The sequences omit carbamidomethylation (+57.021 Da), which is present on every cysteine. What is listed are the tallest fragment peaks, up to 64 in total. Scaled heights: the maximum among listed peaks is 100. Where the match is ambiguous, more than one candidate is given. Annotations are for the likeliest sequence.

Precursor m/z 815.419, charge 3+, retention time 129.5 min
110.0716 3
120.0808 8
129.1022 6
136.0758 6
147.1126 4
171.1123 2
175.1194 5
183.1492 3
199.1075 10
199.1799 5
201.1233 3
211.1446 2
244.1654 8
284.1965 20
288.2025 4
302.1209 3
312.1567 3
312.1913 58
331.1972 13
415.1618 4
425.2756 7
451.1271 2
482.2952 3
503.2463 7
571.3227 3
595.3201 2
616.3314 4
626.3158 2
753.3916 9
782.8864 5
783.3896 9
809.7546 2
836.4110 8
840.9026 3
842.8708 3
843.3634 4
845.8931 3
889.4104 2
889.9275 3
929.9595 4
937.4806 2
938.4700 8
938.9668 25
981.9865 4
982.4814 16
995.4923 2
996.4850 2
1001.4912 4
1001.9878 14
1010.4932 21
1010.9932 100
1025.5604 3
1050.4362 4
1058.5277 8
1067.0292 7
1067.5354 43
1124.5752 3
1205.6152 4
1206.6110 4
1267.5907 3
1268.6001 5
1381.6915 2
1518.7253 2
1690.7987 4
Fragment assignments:
110.0716,immonium H
129.1022,y1-H2O
136.0758,immonium Y
147.1126,y1
171.1123,a2
199.1075,b2
244.1654,y2
284.1965,a3
312.1567,PVD internal
312.1913,b3
331.1972,y3
425.2756,b4
482.2952,b5
503.2463,y5
616.3314,y6
753.3916,y7
782.8864,y13 2+
783.3896,y13 2+ M+1
809.7546,precursor-NH3 3+
889.9275,y15 2+
929.9595,y16-NH3 2+
938.4700,y16 2+
981.9865,y17 2+
1001.4912,y18-H2O 2+
1001.9878,y18-NH3 2+
1010.4932,y18 2+
1058.5277,y19-NH3 2+
1067.0292,y19 2+
Candidate: [+27.9949]-VALIGSPVDLTYRYDHLGDSPK
Estimated confidence: probable, 85%
Matched intensity: 46% | Bond coverage: 13 of 21 | Protein: NADH-ubiquinone oxidoreductase 75 kDa subunit, mitochondrial (Ndufs1, Q91VD9) | Location: 429-450 | Species: Mus musculus | Neutral mass: 2443.235 Da | Stretches of unproven order: V1-A2, V8-D9, L10-D15, G18-D19

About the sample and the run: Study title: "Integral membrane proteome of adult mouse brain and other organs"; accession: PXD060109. Organism of origin: Mus musculus. Recorded for this sample: genotype: wild type; material: skeletal muscle; extract: integral membrane fraction (carbonate-extracted); time: adult. Digestion was done with trypsin.